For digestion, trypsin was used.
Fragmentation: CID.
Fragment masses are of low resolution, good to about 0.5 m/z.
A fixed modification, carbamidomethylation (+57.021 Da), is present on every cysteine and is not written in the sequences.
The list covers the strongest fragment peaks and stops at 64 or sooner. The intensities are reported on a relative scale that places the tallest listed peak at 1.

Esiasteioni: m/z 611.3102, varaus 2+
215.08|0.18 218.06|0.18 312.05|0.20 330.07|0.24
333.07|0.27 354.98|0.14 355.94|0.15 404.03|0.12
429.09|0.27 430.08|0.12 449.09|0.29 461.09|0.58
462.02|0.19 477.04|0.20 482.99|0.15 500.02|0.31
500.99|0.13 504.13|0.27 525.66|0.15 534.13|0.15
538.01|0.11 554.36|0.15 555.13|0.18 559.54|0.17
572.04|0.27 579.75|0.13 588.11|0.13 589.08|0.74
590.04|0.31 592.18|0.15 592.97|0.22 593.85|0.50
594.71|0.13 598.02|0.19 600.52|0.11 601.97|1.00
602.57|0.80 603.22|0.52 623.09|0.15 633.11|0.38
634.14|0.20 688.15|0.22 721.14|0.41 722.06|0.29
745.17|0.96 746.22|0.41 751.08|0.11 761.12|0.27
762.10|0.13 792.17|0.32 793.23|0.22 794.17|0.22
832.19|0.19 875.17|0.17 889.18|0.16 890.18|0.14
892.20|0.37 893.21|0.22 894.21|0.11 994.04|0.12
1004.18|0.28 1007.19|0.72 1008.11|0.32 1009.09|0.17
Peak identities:
* 215.08 = b2
* 218.06 = y2
* 312.05 = b3-H2O
* 330.07 = b3
* 333.07 = y3
* 404.03 = y4
* 449.09 = a4
* 461.09 = y5
* 462.02 = y5 iso1
* 477.04 = b4
* 504.13 = y10(2+)
* 534.13 = b5
* 572.04 = y6-NH3
* 589.08 = y6
* 590.04 = y6 iso1
* 601.97 = precursor-H2O(2+)
* 633.11 = b6
* 634.14 = b6 iso1
* 688.15 = y7
* 745.17 = y8
* 746.22 = y8 iso1
* 761.12 = b7
* 762.10 = b7 iso1
* 889.18 = b9
* 892.20 = y9
* 893.21 = y9 iso1
* 1004.18 = b10
* 1007.19 = y10
* 1008.11 = y10 iso1
Peptide: LTDFGVQGADAK - 99%
Mods: none; Intensity explained: 57%; Bond coverage: 9 of 11